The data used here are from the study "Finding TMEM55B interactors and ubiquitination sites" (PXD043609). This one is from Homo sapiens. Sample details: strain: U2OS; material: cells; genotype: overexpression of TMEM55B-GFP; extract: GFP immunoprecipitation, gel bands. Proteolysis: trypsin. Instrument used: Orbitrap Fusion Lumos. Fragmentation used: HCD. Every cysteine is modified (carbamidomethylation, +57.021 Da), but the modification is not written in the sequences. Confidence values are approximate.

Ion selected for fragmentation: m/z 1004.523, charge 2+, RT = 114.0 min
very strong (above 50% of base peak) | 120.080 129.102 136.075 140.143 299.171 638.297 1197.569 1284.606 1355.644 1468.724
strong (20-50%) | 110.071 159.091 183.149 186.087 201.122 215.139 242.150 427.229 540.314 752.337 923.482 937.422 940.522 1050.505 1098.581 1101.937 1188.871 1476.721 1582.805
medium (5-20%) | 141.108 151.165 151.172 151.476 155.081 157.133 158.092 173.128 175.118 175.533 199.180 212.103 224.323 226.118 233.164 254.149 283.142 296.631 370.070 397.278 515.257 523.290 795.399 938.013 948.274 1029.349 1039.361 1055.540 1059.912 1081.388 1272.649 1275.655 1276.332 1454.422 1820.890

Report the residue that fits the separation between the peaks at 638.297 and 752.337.
A residue mass of 114.043, that of asparagine (N), matches the observed gap of 114.040.

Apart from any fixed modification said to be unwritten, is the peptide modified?
None to report.

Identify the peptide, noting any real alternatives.
NAIQLLASFLANNPFSCK - 99%

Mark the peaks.
| m/z | ion |
|---|---|
| 638.297 | y5 |
| 752.337 | y6 |
| 937.422 | y8 |
| 1050.505 | y9 |
| 1197.569 | y10 |
| 1284.606 | y11 |
| 1355.644 | y12 |
| 1468.724 | y13 |
| 186.087 | b2 |
| 299.171 | b3 |
| 427.229 | b4 |
| 540.314 | b5 |
| 129.102 | y1-18 |
| 523.290 | b5-17 |
| 940.522 | b9-18 |
| 158.092 | a2 |
| 212.103 | internal NP |
| 242.150 | internal IQ |
| 120.080 | imm F |

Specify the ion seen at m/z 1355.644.
Identity of m/z 1355.644: y12 - the last 12 residues (ASFLANNPFSCK), charge 1+.

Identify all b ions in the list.
b2, b3, b4 and b5.

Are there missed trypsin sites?
No.